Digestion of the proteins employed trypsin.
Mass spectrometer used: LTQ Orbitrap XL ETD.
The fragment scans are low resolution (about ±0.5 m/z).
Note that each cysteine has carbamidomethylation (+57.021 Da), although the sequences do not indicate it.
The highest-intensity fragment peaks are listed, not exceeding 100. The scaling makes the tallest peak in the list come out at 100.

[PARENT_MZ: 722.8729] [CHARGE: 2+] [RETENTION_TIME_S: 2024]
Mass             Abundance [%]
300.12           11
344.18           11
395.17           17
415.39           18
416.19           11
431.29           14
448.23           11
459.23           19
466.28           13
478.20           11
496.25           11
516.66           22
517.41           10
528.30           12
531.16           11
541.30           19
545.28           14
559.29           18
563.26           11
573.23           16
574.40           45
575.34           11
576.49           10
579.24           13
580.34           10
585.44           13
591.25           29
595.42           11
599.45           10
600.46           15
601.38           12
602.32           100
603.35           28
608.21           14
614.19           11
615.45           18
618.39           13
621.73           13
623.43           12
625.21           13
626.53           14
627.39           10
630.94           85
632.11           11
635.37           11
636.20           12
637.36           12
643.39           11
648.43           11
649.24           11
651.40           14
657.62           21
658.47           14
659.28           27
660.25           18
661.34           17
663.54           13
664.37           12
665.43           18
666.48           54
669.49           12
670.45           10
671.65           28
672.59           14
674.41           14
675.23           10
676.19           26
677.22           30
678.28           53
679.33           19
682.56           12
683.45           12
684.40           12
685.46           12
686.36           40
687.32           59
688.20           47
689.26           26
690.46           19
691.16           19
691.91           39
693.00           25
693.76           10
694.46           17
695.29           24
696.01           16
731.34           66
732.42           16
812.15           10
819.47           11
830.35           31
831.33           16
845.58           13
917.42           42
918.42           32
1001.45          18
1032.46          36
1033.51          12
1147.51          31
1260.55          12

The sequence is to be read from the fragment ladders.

Neutral mass 1443.731 Da (precursor m/z 722.8729, 2+).

y series, read from the C-terminus, starting from water plus a proton (19.018):
y? 431.29: +412.27 = a gap of unknown composition
y? 545.28: +113.99 = N
y? 602.32: +57.04 = G
y? 731.34: +129.02 = E
y? 830.35: +99.01 = V
y? 917.42: +87.07 = S
y? 1032.46: +115.04 = D
y? 1147.51: +115.05 = D
y? 1260.55: +113.04 = L/I
Intact peptide (MH+) less the final y ion: 184.19 = maybe A + L/I, or P + S; order not shown

Result: [184.19]LDDSVEGN[412.27], incomplete where a mass is shown. Mass does not tell L from I, so L stands for either.

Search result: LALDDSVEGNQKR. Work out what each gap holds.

The gap of 184.19 is LA, calculated 184.121.
The gap of 412.27 is QKR, calculated 412.255.
The peptide's calculated mass is 1443.732 Da.

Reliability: secure
Fragment assignments: 395.17 b4-H2O | 431.29 y3 | 459.23 y8++ | 528.30 b5 or y4-NH3 | 545.28 y4 | 574.40 y10++ | 602.32 y5 | 603.35 y5 iso1 | 630.94 y11++ | 666.48 y12++ | 731.34 y6 | 732.42 y6 iso1 | 830.35 y7 | 831.33 y7 iso1 | 917.42 y8 | 1032.46 y9 | 1033.51 y9 iso1 | 1147.51 y10 | 1260.55 y11